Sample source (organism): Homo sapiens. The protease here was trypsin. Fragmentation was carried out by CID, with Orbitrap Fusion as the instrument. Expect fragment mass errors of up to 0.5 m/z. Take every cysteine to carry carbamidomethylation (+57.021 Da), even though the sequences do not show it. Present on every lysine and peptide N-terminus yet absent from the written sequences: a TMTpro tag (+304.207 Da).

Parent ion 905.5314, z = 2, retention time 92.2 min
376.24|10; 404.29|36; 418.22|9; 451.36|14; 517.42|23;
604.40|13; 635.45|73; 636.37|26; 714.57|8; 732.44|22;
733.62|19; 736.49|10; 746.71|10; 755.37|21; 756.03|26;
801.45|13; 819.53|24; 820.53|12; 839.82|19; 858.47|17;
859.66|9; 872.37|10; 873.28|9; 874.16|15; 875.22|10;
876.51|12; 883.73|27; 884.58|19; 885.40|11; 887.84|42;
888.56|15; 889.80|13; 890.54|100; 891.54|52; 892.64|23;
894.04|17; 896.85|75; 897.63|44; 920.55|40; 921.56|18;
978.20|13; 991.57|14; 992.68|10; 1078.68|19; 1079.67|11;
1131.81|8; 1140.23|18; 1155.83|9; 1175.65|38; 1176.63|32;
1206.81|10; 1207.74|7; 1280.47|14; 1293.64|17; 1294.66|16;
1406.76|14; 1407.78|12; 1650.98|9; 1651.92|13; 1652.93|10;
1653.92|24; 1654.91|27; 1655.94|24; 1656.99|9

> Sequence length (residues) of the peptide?
12 amino acid residues.

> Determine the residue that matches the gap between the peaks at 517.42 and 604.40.
The residue matching the gap of 86.98 is serine (S), residue mass 87.03.

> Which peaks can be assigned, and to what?
y1 +K	451.36
y3 +PS	635.45
y4 +T	736.49
y6 +PG	890.54
y7 +T	991.57
y8 +S	1078.68
y9 +Q	1206.81
y10 +S	1293.64
y11 +L	1406.76
b1 +V	404.29
b2 +L	517.42
b3 +S	604.40
b4 +Q	732.44
b5 +S	819.53
b6 +T	920.55
b9 +PGT	1175.65
b4-H2O	714.57
b5-H2O	801.45
a1	376.24
parent-H2O++	896.85
y3 13C	636.37
b5 13C	820.53
y6 13C	891.54
b6 13C	921.56
y7 13C	992.68
y8 13C	1079.67
b9 13C	1176.63
y9 13C	1207.74
y10 13C	1294.66
y11 13C	1407.78

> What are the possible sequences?
1) VLSQSTPGTPSK (prob. 0.99)

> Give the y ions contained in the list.
y1, y3, y4, y6, y7, y8, y9, y10 and y11.